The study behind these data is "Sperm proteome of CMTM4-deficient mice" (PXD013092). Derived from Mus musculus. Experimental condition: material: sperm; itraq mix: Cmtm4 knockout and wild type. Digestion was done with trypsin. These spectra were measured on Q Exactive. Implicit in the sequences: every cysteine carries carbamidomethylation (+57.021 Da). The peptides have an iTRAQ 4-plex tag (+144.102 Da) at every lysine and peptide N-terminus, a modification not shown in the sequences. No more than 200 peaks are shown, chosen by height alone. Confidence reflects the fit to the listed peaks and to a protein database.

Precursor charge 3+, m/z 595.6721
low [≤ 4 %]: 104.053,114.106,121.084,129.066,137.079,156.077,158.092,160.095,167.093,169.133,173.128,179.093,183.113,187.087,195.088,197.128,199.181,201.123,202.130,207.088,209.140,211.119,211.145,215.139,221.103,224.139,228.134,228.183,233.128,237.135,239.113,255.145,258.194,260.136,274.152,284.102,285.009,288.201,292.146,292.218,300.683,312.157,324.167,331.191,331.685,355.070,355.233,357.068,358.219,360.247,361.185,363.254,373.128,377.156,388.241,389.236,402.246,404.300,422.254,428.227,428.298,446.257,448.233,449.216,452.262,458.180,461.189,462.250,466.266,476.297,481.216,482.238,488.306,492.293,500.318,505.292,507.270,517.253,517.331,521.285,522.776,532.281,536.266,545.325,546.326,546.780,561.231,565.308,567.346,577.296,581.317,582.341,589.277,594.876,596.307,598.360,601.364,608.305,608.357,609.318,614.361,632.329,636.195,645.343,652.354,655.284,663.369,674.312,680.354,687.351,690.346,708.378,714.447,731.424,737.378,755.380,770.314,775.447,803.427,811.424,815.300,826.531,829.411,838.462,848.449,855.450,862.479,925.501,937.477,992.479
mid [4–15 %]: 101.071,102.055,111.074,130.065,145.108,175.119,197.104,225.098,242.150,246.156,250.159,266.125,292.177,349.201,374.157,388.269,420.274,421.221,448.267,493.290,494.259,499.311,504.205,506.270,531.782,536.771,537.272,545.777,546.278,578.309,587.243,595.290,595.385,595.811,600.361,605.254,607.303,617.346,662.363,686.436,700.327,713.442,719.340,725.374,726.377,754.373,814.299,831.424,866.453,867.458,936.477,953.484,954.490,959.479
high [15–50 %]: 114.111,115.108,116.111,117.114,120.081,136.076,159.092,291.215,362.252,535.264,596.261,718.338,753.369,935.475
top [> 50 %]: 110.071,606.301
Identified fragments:
291.22 y1+ +K
362.25 y2+ +A
499.31 y3+ +H
250.16 y3++
600.36 y4+ +T
300.68 y4++
713.44 y5+ +L
826.53 y6+ +L
260.14 b1+ +D
504.21 b3+ +ED
605.25 b4+ +T
718.34 b5+ +L
831.42 b6+ +I
959.48 b7+ +Q
587.24 b4-H2O+
700.33 b5-H2O+
361.19 a2+
690.35 a5+
803.43 a6+
355.23 internal LIQ
101.07 Imm-Q
102.06 Imm-E
110.07 Imm-H
145.11 intact tag
114.11 reporter
114.11 reporter
115.11 reporter
116.11 reporter
117.11 reporter
111.07 Imm-H 13C
292.22 y1+ 13C
363.25 y2+ 13C
500.32 y3+ 13C
601.36 y4+ 13C
714.45 y5+ 13C
719.34 b5+ 13C
Likeliest peptide: DEDTLIQLLTHAK (near certain, 99%)
Molecular formula: C73[13C]6H133N19[15N]2O25; Monoisotopic mass: 1783.9923 Da; Precursor mass error: +1.2 ppm; Share of listed intensity explained: 38%; Bond coverage: 11 of 12; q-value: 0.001; Protein: Peptidyl-tRNA hydrolase 2, mitochondrial (Ptrh2, Q8R2Y8); Observed mass: 1783.994 Da; Peptide ends: one end was not made by the enzyme; Stretches of unproven order: E2-D3